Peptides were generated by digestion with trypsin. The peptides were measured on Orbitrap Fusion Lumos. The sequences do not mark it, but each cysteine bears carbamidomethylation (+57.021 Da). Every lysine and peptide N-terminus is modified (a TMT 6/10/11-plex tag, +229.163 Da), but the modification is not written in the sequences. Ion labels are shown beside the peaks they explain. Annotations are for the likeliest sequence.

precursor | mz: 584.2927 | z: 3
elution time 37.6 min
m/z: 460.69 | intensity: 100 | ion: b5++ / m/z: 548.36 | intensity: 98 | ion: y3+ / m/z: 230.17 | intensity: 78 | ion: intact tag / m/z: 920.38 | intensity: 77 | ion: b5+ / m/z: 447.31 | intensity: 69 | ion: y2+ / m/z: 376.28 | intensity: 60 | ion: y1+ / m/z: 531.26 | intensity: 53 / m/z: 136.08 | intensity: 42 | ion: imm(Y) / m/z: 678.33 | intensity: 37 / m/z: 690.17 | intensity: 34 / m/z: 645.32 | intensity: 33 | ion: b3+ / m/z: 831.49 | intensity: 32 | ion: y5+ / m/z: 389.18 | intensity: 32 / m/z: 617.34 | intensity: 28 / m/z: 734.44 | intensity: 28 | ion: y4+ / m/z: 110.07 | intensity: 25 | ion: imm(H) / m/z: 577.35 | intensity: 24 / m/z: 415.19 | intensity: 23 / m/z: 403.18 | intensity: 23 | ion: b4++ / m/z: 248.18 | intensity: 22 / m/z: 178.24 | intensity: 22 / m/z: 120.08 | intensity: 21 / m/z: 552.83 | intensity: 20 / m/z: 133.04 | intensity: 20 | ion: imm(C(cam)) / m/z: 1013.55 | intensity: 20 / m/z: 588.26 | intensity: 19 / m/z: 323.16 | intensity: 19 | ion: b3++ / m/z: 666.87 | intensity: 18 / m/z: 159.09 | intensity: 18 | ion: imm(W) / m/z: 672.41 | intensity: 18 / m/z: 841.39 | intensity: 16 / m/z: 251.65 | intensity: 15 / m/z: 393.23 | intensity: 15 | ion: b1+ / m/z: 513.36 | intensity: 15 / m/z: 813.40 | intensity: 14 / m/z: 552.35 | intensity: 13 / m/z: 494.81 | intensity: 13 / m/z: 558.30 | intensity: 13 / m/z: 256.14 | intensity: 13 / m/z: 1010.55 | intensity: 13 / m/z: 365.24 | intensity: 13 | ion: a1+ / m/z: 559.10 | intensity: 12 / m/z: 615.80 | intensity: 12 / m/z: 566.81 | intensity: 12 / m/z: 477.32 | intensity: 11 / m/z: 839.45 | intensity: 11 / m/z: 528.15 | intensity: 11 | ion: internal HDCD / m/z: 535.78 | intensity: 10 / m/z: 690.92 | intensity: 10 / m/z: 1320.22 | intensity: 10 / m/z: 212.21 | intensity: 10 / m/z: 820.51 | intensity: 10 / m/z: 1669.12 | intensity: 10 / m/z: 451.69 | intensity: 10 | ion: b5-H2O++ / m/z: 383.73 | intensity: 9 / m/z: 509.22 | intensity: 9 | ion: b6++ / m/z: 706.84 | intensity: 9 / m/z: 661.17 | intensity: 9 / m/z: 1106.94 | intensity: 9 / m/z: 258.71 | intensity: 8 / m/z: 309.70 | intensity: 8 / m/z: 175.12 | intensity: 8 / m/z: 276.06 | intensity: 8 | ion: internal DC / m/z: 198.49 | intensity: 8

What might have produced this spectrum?
1. YHDCDPWTAK	firm

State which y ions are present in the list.
y1, y2, y3, y4 and y5.

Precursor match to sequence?
Expected m/z 584.2923; deviation +0.7 ppm.